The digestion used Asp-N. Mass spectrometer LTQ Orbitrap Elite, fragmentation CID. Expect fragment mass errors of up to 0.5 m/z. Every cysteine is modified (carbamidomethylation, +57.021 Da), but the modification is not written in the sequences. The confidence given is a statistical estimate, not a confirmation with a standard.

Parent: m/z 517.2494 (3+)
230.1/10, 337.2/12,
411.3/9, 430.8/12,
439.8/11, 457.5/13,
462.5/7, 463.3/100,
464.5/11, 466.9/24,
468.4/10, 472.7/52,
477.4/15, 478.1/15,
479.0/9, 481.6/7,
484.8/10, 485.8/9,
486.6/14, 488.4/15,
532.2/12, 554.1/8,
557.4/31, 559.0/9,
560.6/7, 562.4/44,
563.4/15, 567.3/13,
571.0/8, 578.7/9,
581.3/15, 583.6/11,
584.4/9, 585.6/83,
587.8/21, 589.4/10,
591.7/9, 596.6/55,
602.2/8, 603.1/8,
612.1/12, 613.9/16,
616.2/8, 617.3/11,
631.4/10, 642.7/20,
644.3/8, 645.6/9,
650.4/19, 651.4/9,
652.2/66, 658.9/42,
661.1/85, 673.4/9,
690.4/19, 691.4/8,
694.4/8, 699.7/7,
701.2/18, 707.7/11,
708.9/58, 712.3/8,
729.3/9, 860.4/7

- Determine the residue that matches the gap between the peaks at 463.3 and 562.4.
  Observed 99.1, residue mass 99.1, matched to valine (V).

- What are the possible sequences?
    DNEEKLMQVNAKM: 99%

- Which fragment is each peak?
  463.3 = y4 | 562.4 = y5 | 690.4 = y6 | 411.3 = y7++ | 532.2 = y9++ | 596.6 = y10++ | 661.1 = y11++ | 230.1 = b2 | 488.4 = b4 | 616.2 = b5 | 729.3 = b6 | 860.4 = b7 | 430.8 = b7++ | 701.2 = b12++ | 712.3 = b6-NH3 | 563.4 = y5 13C | 691.4 = y6 13C

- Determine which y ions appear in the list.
  y4, y5, y6, y7, y9, y10 and y11.

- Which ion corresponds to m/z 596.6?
  The peak at m/z 596.6 comes from y10++, that is, the last 10 residues (EKLMQVNAKM), charge 2+.